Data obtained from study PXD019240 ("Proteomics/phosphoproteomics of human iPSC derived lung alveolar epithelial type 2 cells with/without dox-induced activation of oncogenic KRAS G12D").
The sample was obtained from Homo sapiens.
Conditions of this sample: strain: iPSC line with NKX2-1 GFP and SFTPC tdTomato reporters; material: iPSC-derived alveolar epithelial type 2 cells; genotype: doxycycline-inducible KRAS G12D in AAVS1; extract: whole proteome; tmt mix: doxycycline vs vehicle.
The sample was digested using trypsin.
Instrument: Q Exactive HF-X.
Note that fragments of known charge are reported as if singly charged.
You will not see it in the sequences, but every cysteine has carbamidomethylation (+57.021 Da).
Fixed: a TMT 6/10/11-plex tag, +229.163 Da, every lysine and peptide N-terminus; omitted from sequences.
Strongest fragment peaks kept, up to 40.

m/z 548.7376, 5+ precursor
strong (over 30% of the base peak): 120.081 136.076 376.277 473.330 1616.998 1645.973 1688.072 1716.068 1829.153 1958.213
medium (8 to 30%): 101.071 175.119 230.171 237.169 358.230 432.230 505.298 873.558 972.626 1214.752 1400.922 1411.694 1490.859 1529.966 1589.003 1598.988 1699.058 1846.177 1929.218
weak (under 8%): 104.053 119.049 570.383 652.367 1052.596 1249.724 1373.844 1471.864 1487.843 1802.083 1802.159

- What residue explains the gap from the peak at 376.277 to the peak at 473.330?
  The distance between the peaks is 97.053, which fits the residue mass of proline (P), 97.053.

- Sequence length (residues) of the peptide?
  16 residues long.

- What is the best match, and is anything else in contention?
  * SKAQVAKESVLQFYPK - 0.99

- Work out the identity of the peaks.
  imm. Q at 101.07, imm. F at 120.08, imm. Y at 136.08, tag ion at 230.17, y2^2 at 237.17, y1 at 376.28, y2 at 473.33, b4 at 873.56, b5 at 972.63, b7 at 1400.92, b8 at 1529.97, a9 at 1589.00, b9-18 at 1598.99, b9 at 1617.00, a10 at 1688.07, b10 at 1716.07, b11 at 1829.15

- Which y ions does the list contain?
  y1 and y2.